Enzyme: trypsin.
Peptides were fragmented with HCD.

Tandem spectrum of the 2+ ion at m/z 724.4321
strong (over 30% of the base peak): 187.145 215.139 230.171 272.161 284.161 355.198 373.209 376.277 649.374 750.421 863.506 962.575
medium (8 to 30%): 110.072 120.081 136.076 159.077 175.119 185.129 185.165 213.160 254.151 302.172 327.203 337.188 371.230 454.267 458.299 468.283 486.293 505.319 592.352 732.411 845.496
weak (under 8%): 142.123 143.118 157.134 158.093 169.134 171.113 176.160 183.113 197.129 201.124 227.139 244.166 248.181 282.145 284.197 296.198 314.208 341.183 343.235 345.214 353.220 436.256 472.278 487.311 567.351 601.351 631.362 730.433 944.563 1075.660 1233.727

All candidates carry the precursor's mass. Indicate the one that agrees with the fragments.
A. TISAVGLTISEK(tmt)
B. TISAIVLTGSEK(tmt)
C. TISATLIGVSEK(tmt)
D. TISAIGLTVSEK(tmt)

B (TISAIVLTGSEK(tmt)).

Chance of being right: 99%
Peak annotations:
m/z 376.277: y1
m/z 505.319: y2
m/z 592.352: y3
m/z 649.374: y4
m/z 750.421: y5
m/z 863.506: y6
m/z 962.575: y7
m/z 1075.660: y8
m/z 1233.727: y10
m/z 215.139: b2
m/z 302.172: b3
m/z 373.209: b4
m/z 486.293: b5
m/z 487.311: y2-H2O
m/z 631.362: y4-H2O
m/z 732.411: y5-H2O
m/z 845.496: y6-H2O
m/z 944.563: y7-H2O
m/z 197.129: b2-H2O
m/z 284.161: b3-H2O
m/z 355.198: b4-H2O
m/z 468.283: b5-H2O
m/z 567.351: b6-H2O
m/z 187.145: a2
m/z 345.214: a4
m/z 458.299: a5
m/z 157.134: int. AI-CO
m/z 159.077: int. SA
m/z 183.113: int. IS-H2O
m/z 185.129: int. AI
m/z 185.165: int. IV-CO
m/z 201.124: int. IS
m/z 213.160: int. IV
m/z 254.151: int. ISA-H2O
m/z 272.161: int. ISA
m/z 284.197: int. AIV
m/z 296.198: int. VLT-H2O
m/z 314.208: int. VLT
m/z 371.230: int. SAIV
m/z 230.171: tag ion